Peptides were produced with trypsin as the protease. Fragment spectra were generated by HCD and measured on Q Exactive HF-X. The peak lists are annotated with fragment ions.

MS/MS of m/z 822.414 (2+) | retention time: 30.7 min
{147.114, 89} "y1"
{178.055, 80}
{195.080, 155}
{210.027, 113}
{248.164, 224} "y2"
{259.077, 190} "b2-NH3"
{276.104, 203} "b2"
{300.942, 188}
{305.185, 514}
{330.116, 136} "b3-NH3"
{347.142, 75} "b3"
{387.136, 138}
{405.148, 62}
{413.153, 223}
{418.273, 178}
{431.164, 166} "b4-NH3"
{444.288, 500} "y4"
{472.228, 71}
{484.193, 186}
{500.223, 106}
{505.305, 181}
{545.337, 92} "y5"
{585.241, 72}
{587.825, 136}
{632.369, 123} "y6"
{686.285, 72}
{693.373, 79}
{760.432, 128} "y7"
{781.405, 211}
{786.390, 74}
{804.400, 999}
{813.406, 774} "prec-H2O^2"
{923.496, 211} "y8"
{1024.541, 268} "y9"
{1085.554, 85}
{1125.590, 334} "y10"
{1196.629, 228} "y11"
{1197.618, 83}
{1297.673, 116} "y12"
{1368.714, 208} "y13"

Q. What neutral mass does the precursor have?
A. 1642.813 Da, where the mass equals 2 times (m/z − 1.00728).

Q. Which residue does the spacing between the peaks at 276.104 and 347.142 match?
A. The interval measures 71.038 and matches alanine (A), residue mass 71.037.

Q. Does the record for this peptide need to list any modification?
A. Yep: oxidation on M2.

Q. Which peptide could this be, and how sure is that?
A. QM(ox)ATATTYQSTPVTK (confidence 99%)

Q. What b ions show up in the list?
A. b2 and b3.